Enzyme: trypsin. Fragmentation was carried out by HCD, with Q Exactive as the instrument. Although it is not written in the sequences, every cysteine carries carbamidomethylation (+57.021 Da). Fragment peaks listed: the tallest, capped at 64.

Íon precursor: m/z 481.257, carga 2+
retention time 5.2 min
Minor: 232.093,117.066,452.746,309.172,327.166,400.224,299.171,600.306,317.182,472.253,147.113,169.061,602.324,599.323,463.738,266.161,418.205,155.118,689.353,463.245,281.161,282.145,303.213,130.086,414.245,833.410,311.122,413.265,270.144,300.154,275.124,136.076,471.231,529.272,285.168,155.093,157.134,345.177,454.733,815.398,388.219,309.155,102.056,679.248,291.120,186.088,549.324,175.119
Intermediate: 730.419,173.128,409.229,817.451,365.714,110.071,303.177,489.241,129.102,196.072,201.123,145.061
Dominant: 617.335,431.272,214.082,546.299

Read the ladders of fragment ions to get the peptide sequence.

The precursor's neutral mass is 960.499 Da, given m/z 481.257 and charge 2+.

y series, C-terminal residue first, counted from water plus a proton (19.018):
y1 147.113: +128.095 = K
y2 303.213: +156.100 = R
y3 431.272: +128.059 = Q
y4 546.299: +115.027 = D
y5 617.335: +71.036 = A
y6 730.419: +113.084 = L/I
y7 817.451: +87.032 = S
Taking the last y ion from MH+ leaves 144.06 = tentatively G + S, order unknown

Take a proton (1.007) as the start and read the b series from the N-terminus:
b2 145.061: +144.054 = tentatively G + S, order unknown
b3 232.093: +87.032 = S
b4 345.177: +113.084 = L/I
b? 815.398: +470.221 = a stretch that the mass alone does not identify
Last b -> MH+ - H2O (whole peptide): 128.10 = K

These singly charged ions give only part of the sequence: <gap 144.054>SLADQRK. Any L could be I.

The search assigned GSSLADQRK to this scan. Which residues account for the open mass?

- GS: calculated 144.053, observed 144.054
The whole peptide comes to 960.499 Da, against 960.499 measured.

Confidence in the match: very high
Peak identities: y5+ = 617.335 | y3+ = 431.272 | b3-H2O+ = 214.082 | y4+ = 546.299 | y6+ = 730.419 | int. SL-CO = 173.128 | y7++ = 409.229 | y7+ = 817.451 | y6++ = 365.714 | y1-H2O+ = 129.102 | int. SL = 201.123 | b2+ = 145.061 | b3+ = 232.093 | a2+ = 117.066 | y8++ = 452.746 | y5++ = 309.172 | b4-H2O+ = 327.166 | y7-H2O++ = 400.224 | y5-NH3+ = 600.306 | a4+ = 317.182 | parent-H2O++ = 472.253 | y1+ = 147.113 | y5-H2O+ = 599.323 | y2+ = 303.213 | y1-NH3+ = 130.086 | y3-NH3+ = 414.245 | y3-H2O+ = 413.265 | int. LAD = 300.154 | int. ADQR = 471.231 | y4-NH3+ = 529.272 | int. QR = 285.168 | b4+ = 345.177 | b8+ = 815.398